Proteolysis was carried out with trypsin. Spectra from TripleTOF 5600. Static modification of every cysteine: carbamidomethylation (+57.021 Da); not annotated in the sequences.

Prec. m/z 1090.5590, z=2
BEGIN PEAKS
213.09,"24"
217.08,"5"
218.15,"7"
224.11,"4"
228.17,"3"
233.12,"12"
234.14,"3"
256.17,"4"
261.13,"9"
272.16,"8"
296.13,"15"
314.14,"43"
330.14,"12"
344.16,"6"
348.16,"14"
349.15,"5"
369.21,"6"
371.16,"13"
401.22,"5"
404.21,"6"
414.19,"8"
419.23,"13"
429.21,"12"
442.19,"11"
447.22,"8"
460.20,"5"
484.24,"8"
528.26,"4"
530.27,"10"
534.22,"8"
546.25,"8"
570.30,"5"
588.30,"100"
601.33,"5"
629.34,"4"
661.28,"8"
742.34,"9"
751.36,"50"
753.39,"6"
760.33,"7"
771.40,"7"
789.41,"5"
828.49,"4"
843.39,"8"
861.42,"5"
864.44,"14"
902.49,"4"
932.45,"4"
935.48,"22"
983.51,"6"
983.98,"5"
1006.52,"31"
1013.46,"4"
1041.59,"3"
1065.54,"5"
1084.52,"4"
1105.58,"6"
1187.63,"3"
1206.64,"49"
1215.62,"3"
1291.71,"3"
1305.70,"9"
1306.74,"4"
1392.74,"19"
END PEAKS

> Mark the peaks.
[(213.09, "int(PD)"), (218.15, "y2"), (272.16, "int(TVA)"), (314.14, "int(TPD)"), (404.21, "y4"), (419.23, "int(AAIY)"), (442.19, "int(PSGEA)"), (447.22, "int(PYSV)"), (528.26, "b5"), (570.30, "y6-H2O"), (588.30, "y6"), (661.28, "int(PDTPYS)"), (751.36, "y7"), (864.44, "y8"), (935.48, "y9"), (983.51, "y19++"), (1006.52, "y10"), (1105.58, "y11"), (1206.64, "y12"), (1305.70, "y13"), (1392.74, "y14")]

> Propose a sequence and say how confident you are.
LTPDTPYSVTVAAIYPSGEAK
Assignment confidence: 99%